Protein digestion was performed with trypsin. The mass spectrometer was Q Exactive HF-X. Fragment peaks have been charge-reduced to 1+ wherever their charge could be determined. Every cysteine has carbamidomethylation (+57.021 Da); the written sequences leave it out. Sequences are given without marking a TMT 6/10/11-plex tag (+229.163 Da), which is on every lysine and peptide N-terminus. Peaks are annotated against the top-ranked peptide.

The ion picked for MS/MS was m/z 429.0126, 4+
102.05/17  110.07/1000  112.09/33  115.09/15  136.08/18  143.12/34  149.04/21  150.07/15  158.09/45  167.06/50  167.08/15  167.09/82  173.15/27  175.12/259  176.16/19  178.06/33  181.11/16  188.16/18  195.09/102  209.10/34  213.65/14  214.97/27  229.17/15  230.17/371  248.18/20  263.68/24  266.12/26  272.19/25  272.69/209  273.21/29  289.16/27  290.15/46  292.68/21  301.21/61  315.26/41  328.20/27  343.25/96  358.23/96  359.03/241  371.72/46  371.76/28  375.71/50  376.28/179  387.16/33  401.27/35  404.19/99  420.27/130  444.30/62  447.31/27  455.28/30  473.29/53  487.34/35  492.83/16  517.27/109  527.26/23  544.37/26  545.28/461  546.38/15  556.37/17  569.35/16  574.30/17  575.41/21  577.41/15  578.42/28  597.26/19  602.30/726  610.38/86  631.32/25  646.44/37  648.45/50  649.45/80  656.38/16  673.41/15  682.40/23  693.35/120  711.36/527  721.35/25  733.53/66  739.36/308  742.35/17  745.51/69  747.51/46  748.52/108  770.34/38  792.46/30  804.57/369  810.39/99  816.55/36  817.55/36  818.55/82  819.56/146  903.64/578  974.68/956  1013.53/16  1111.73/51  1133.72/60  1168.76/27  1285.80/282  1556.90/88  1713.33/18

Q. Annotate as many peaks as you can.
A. 376.28 y1, 733.53 y2, 804.57 y3, 903.64 y4, 974.68 y5, 1111.73 y6, 556.37 y6^2+, 1168.76 y7, 301.21 b1, 545.28 b3, 602.30 b4, 739.36 b5, 810.39 b6, 721.35 b5-18, 273.21 a1, 574.30 a4, 711.36 a5, 167.09 internal GH-28, 181.11 internal HA-28, 195.09 internal GH, 209.10 internal HA, 266.12 internal GHA, 102.05 immonium E, 110.07 immonium H, 230.17 cleaved tag

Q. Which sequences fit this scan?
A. AEDGHAVAKK
Certainty: 99%